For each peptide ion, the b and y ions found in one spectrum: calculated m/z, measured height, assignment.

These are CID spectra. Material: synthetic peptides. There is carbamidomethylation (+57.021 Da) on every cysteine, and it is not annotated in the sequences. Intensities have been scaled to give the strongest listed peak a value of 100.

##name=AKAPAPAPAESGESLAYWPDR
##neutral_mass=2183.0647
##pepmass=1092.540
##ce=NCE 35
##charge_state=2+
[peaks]
368.229; 6 (b4)
387.199; 29 (y3)
439.266; 15 (b5)
496.264; 1 (b11++)
524.775; 1 (b12++)
536.319; 4 (b6)
573.278; 39 (y4)
589.296; 5 (b13++)
597.283; 1 (y10++)
607.356; 16 (b7)
689.354; 1 (b15++)
704.409; 1 (b8)
705.320; 2 (y12++)
724.873; 1 (b16++)
736.341; 22 (y5)
775.446; 4 (b9)
789.365; 47 (y14++)
806.404; 1 (b17++)
807.378; 23 (y6)
824.884; 3 (y15++)
904.489; 13 (b10)
920.462; 7 (y7)
991.521; 4 (b11)
1005.484; 3 (b20++)
1007.495; 26 (y8)
1048.542; 3 (b12)
1057.021; 5 (y20++)
1136.537; 4 (y9)
1177.585; 11 (b13)
1193.559; 16 (y10)
1264.617; 3 (b14)
1280.591; 35 (y11)
1377.701; 5 (b15)
1409.633; 13 (y12)
1448.738; 8 (b16)
1480.670; 6 (y13)
1577.723; 100 (y14)
1611.801; 16 (b17)
1648.760; 6 (y15)
1745.813; 69 (y16)
1797.881; 17 (b18)
1816.850; 5 (y17)
1894.933; 1 (b19)
1913.903; 12 (y18)
END

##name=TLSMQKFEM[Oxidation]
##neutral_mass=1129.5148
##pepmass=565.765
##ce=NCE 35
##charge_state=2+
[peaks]
166.053; 26 (y1)
215.139; 100 (b2)
295.096; 21 (y2)
302.171; 29 (b3)
345.186; 1 (b6++)
349.663; 6 (y5++)
415.183; 36 (y6++)
418.720; 4 (b7++)
433.212; 13 (b4)
442.164; 27 (y3)
458.699; 99 (y7++)
483.242; 21 (b8++)
515.241; 16 (y8++)
570.259; 3 (y4)
END

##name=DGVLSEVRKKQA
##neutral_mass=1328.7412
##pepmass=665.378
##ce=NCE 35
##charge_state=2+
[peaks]
218.114; 4 (y2)
272.124; 11 (b3)
346.208; 9 (y3)
365.240; 2 (y6++)
385.208; 3 (b4)
428.730; 2 (b8++)
429.761; 1 (y7++)
472.240; 2 (b5)
473.277; 9 (y8++)
474.303; 6 (y4)
492.777; 2 (b9++)
529.819; 38 (y9++)
556.825; 38 (b10++)
579.354; 8 (y10++)
601.283; 4 (b6)
607.864; 100 (y11++)
620.854; 60 (b11++)
630.405; 36 (y5)
700.351; 2 (b7)
729.473; 19 (y6)
856.452; 12 (b8)
858.516; 14 (y7)
945.548; 41 (y8)
984.547; 19 (b9)
1058.632; 16 (y9)
1112.642; 22 (b10)
1157.700; 1 (y10)
1214.722; 1 (y11)
1240.701; 1 (b11)
END

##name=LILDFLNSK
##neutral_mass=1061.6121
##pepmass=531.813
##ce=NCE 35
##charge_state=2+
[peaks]
227.175; 29 (b2)
231.140; 1 (y4++)
234.145; 2 (y2)
340.259; 6 (b3)
348.188; 13 (y3)
362.187; 1 (y6++)
418.729; 6 (y7++)
455.286; 8 (b4)
461.272; 8 (y4)
475.271; 3 (y8++)
602.355; 6 (b5)
608.340; 10 (y5)
715.439; 9 (b6)
723.367; 20 (y6)
829.482; 2 (b7)
836.451; 100 (y7)
916.514; 2 (b8)
949.535; 1 (y8)
END

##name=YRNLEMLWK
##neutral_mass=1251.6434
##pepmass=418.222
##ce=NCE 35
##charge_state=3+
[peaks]
147.113; 8 (y1)
160.589; 1 (b2++)
167.100; 1 (y2++)
223.642; 2 (y3++)
274.153; 12 (b4++)
289.162; 32 (y4++)
320.172; 4 (b2)
333.192; 17 (y2)
338.674; 100 (b5++)
353.683; 9 (y5++)
404.195; 31 (b6++)
410.225; 15 (y6++)
434.215; 13 (b3)
446.276; 37 (y3)
460.737; 9 (b7++)
467.247; 4 (y7++)
545.297; 12 (y8++)
547.299; 15 (b4)
553.776; 4 (b8++)
577.317; 92 (y4)
676.341; 18 (b5)
706.359; 21 (y5)
807.382; 1 (b6)
819.443; 1 (y6)
920.466; 1 (b7)
END